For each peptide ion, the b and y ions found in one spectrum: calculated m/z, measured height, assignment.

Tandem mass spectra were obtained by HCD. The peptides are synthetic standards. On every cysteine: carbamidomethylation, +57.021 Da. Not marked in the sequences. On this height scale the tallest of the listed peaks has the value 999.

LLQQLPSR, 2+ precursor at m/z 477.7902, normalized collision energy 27
<peaks>
175.119: I = 30 y1
227.175: I = 320 b2
236.648: I = 10 y4^2+
262.151: I = 40 y2
355.234: I = 150 b3
359.204: I = 779 y3
364.706: I = 260 y6^2+
421.248: I = 130 y7^2+
472.288: I = 340 y4
483.293: I = 90 b4
596.377: I = 40 b5
600.346: I = 679 y5
728.405: I = 999 y6
841.489: I = 100 y7
</peaks>

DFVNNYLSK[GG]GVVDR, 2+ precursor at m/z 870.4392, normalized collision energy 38
<peaks>
175.119: I = 889 y1
263.103: I = 999 b2
290.146: I = 210 y2
362.171: I = 140 b3
389.214: I = 260 y3
437.741: I = 20 y7^2+
476.214: I = 60 b4
488.283: I = 100 y4
545.304: I = 669 y5
590.257: I = 50 b5
753.320: I = 50 b6
787.442: I = 260 y6
874.474: I = 779 y7
987.558: I = 639 y8
1150.621: I = 290 y9
1264.664: I = 220 y10
1378.707: I = 240 y11
1477.776: I = 30 y12
</peaks>

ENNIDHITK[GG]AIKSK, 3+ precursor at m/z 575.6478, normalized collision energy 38
<peaks>
147.113: I = 390 y1
234.145: I = 999 y2
244.093: I = 180 b2
358.136: I = 80 b3
362.240: I = 649 y3
394.753: I = 40 y6^2+
475.324: I = 290 y4
546.361: I = 519 y5
570.348: I = 180 y9^2+
627.862: I = 220 y10^2+
684.404: I = 160 y11^2+
723.306: I = 40 b6
741.425: I = 110 y12^2+
788.499: I = 180 y6
889.547: I = 629 y7
937.437: I = 50 b8
1002.631: I = 240 y8
1139.690: I = 40 y9
1254.716: I = 40 y10
</peaks>

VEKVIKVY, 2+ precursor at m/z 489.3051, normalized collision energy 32
<peaks>
182.081: I = 999 y1
229.118: I = 290 b2
281.150: I = 160 y2
357.213: I = 180 b3
375.250: I = 310 y6^2+
398.768: I = 110 b7^2+
409.245: I = 280 y3
439.771: I = 100 y7^2+
456.282: I = 320 b4
522.329: I = 210 y4
569.366: I = 120 b5
621.397: I = 170 y5
697.461: I = 200 b6
749.492: I = 300 y6
796.529: I = 70 b7
878.535: I = 60 y7
</peaks>